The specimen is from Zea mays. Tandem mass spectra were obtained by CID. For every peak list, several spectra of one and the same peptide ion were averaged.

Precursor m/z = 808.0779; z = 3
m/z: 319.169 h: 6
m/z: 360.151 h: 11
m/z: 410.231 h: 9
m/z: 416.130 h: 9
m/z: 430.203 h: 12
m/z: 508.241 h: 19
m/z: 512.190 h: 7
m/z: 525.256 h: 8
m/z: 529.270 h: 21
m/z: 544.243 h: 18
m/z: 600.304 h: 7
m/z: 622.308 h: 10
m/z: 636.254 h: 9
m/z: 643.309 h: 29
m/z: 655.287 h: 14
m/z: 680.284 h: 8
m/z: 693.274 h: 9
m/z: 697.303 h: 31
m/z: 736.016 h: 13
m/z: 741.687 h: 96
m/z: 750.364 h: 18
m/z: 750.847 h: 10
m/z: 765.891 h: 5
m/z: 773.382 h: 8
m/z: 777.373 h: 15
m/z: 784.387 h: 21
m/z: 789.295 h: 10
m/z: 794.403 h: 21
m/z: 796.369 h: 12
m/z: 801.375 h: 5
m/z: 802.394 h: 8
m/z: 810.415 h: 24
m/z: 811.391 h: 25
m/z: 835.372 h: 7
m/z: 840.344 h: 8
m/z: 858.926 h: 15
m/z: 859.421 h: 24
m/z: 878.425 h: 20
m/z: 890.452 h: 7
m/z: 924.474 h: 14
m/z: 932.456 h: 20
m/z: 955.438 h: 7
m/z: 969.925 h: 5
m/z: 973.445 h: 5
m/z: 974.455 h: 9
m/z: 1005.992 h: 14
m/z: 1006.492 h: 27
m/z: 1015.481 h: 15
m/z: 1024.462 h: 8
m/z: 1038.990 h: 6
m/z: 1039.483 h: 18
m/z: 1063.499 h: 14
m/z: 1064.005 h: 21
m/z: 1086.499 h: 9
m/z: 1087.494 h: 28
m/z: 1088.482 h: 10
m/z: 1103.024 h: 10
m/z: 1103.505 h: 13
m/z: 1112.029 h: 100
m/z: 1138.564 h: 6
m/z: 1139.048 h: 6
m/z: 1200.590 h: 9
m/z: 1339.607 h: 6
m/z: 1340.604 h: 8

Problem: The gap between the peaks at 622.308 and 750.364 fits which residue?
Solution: For a gap of 128.056, the match is glutamine (Q), with residue mass 128.059.

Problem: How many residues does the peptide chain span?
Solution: 21 residues in total.

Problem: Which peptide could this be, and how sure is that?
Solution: AKPDFFEGFLALAHQQFEQAK
Confidence: very strong, 99%

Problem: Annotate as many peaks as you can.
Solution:
y19++: 1112.029
y19+++: 741.687
y17++ isotope: 1006.492
y15++ isotope: 859.421
y14++: 794.403
y20+++: 784.387
y18++ isotope: 1064.005
y7: 878.425
y16++: 932.456
y8++: 508.241
b9: 1039.483
y6: 750.364
y8: 1015.481
y15++: 858.926
y18++: 1063.499
y17++: 1005.992
y19-NH3++: 1103.505
PDF internal: 360.151
y5: 622.308
b19++: 1103.024
PDFFE internal: 636.254
y9: 1086.499
b17++: 974.455
PDFFEG internal: 693.274
p-NH3+++: 802.394
y10++: 600.304
b7: 835.372
b18++: 1038.990
y13++: 765.891